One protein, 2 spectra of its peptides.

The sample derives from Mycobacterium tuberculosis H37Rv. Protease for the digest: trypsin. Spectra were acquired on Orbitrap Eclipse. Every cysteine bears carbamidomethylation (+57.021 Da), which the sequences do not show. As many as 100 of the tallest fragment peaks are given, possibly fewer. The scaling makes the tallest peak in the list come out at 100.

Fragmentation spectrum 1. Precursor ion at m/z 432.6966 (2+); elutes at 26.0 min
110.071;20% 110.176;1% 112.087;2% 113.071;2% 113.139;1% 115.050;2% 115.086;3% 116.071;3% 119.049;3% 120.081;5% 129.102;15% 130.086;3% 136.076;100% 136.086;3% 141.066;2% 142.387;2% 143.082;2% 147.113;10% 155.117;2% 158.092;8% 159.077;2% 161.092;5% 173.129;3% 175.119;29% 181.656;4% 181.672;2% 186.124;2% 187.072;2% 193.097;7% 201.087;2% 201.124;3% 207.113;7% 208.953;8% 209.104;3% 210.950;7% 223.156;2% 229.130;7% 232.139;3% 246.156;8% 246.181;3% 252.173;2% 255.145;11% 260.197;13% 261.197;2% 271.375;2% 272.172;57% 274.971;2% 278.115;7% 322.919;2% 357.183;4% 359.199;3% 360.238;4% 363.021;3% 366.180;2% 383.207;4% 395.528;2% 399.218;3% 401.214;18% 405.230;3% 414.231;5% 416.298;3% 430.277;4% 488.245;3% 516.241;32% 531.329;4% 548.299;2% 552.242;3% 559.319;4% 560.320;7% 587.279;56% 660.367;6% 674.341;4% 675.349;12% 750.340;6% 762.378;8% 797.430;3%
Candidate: GGYADEPR - 0.99
Matched peaks: {"imm(R-NH3)": 112.087, "b2": 115.050, "imm(Y)": 136.076, "y1-NH3": 158.092, "int(AD-CO)": 159.077, "y1": 175.119, "int(AD)": 187.072, "y2-NH3": 255.145, "y2": 272.172, "b3": 278.115, "y3-H2O": 383.207, "y3": 401.214, "y4": 516.241, "y5": 587.279, "y6": 750.340}

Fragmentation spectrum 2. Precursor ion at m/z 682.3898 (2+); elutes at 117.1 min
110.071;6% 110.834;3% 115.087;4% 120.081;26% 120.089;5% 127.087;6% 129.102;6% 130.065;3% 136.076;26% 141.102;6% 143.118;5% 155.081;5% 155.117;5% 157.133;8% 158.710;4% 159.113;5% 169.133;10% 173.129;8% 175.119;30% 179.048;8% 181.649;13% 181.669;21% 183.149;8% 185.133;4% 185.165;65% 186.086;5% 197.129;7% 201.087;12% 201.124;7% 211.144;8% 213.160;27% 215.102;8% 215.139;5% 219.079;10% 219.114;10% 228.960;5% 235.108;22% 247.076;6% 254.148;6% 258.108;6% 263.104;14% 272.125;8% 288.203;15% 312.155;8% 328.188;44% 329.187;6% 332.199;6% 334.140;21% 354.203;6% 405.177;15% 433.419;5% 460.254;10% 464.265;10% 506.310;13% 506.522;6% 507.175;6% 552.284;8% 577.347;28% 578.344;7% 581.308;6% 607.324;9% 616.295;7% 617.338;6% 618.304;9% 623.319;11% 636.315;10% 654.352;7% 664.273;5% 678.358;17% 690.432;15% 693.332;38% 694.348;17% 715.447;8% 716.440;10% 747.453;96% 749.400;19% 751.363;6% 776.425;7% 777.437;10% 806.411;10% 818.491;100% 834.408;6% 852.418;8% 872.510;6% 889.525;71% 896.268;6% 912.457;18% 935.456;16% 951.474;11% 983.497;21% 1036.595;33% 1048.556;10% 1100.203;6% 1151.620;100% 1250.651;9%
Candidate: LVDFAAGLAFALR - 0.99
Matched peaks: {"imm(F)": 120.081, "y1": 175.119, "a2": 185.165, "b2": 213.160, "int(VD)": 215.102, "int(FA)": 219.114, "int(DF-CO)": 235.108, "int(DF)": 263.104, "y2": 288.203, "b3": 328.188, "int(LAF)": 332.199, "int(DFA)": 334.140, "int(DFAA)": 405.177, "y4": 506.310, "y5": 577.347, "y6": 690.432, "y7": 747.453, "y8": 818.491, "y9": 889.525, "y10": 1036.595, "y11": 1151.620}
Probable co-eluting peptide: AEAVNPALNALAYAAFDVAR, charge 3, m/z 683.03; its peaks: b2 201.087, b3 272.125, y4 460.254, y5 607.324, y6 678.358, y7 749.400, y8 912.457, y9 983.497

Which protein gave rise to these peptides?
Cell division protein SepF (sepF, P9WGJ5).

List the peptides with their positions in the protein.
GGYADEPR (75-82), LVDFAAGLAFALR (169-181).

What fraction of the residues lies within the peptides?
Coverage = 21/218 residues = 10%.